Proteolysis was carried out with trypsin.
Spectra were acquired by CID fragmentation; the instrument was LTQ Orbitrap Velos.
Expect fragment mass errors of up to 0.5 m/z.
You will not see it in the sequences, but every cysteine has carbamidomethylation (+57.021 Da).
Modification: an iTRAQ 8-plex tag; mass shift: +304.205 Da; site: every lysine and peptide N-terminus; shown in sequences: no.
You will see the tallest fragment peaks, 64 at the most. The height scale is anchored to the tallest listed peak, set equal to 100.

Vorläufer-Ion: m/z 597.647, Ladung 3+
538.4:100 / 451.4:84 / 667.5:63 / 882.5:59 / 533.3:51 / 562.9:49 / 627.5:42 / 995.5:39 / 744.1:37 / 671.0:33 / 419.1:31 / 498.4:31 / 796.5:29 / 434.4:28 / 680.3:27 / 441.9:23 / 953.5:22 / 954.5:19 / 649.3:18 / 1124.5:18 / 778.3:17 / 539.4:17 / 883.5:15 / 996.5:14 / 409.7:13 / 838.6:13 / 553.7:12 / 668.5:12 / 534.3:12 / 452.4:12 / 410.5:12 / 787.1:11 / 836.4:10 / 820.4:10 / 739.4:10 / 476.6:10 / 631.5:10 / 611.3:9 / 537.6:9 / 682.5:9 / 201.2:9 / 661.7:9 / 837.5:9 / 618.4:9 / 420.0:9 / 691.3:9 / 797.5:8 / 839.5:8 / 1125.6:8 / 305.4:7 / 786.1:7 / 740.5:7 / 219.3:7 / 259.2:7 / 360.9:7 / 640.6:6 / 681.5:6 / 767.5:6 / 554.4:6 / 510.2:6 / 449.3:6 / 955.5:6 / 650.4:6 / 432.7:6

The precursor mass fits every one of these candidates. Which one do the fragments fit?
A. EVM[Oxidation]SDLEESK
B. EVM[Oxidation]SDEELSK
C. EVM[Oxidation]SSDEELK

A
Match counts for b and y ions: 11 for A, 7 for B and 5 for C.

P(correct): 0.99
Peak assignments:
451.4	y1
538.4	y2
667.5	y3
796.5	y4
533.3	b2
680.3	b3
767.5	b4
882.5	b5
441.9	b5++
995.5	b6
498.4	b6++
1124.5	b7
562.9	b7++
627.5	b8++
671.0	b9++
649.3	y3-H2O
432.7	b5-H2O++
618.4	b8-H2O++
739.4	a4
434.4	b1 or y1-NH3
452.4	y1 iso1
534.3	b2 iso1
539.4	y2 iso1
668.5	y3 iso1
797.5	y4 iso1
883.5	b5 iso1
996.5	b6 iso1
1125.6	b7 iso1